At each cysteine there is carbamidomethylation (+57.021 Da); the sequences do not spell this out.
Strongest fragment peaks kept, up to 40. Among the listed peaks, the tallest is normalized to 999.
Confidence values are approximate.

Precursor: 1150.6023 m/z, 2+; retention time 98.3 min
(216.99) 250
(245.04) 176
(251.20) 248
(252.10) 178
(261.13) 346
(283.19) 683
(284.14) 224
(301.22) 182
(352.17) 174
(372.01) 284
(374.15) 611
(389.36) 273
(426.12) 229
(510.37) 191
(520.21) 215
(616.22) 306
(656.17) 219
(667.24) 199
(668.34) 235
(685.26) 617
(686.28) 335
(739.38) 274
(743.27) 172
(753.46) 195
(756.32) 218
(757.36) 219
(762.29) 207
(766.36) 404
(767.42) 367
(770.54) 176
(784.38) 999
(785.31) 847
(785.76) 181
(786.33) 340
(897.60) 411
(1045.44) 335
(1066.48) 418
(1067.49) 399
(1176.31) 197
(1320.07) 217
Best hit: LHTDAFVPGQPFELQFLVLE
Confidence: 0.90
Modified residues: none; Elemental formula: C110H162N24O30; Error: +0.5 ppm; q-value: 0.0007; Neutral mass: 2299.190 Da; Specificity: one end was not made by the enzyme
Assigned peaks: 251.20 -> b(2); 261.13 -> y(2); 352.17 -> b(3); 510.37 -> a(5); 520.21 -> b(5)-H2O; 667.24 -> b(6)-H2O; 685.26 -> b(6); 686.28 -> b(6) M+1; 756.32 -> a(7); 766.36 -> b(7)-H2O; 784.38 -> b(7); 1066.48 -> b(10)

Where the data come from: Digestion of the proteins employed trypsin. Fragment ions were generated by HCD. Expect fragment mass errors of up to 0.5 m/z.